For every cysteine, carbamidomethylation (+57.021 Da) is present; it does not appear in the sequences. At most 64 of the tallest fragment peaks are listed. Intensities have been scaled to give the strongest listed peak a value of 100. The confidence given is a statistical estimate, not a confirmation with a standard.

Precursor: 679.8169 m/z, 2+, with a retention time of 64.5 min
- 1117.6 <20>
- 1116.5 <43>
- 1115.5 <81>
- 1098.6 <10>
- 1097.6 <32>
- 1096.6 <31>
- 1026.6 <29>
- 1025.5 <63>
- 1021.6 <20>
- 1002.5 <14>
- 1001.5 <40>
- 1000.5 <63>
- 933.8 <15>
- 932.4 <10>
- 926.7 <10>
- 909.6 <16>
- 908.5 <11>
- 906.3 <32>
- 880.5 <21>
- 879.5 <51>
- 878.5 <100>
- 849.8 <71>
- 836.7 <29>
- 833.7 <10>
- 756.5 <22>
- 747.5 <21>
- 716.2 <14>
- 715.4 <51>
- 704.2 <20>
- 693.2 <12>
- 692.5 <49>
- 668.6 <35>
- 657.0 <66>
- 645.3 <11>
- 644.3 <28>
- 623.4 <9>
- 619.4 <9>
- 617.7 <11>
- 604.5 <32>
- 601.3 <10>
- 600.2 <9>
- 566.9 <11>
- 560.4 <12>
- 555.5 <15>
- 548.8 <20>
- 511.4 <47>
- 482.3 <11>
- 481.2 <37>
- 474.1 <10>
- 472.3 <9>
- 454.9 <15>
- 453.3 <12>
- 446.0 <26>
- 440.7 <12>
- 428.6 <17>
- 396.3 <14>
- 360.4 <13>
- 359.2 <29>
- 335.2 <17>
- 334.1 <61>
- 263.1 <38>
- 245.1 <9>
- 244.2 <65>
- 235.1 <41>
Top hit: DFAFYDQLDPK
Probability correct: 99%
Next best: none
Mods: none
Elemental formula: C64H87N13O20
Intensity explained: 53%
Cleavages seen: 8 of 10
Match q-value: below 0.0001
Stretches of unproven order: D1-F2, P10-K11
Explained peaks:
- a2, 235.1
- y2, 244.2
- b2, 263.1
- b3, 334.1
- y3, 359.2
- a4, 453.3
- y4, 472.3
- b4, 481.2
- b4 isotope, 482.3
- y9++, 548.8
- y5, 600.2
- b5, 644.3
- b5 isotope, 645.3
- y6, 715.4
- y6 isotope, 716.2
- y7, 878.5
- y7 isotope, 879.5
- b8, 1000.5
- b8 isotope, 1001.5
- y8, 1025.5
- y8 isotope, 1026.6
- y9, 1096.6
- b9, 1115.5
- b9 isotope, 1116.5

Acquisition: Organism of origin: Cutibacterium granulosum DSM 20700. Digestion: trypsin. The fragmentation method was CID, and the measurements were made on Orbitrap Fusion Lumos. The fragment scans are low resolution (about ±0.5 m/z).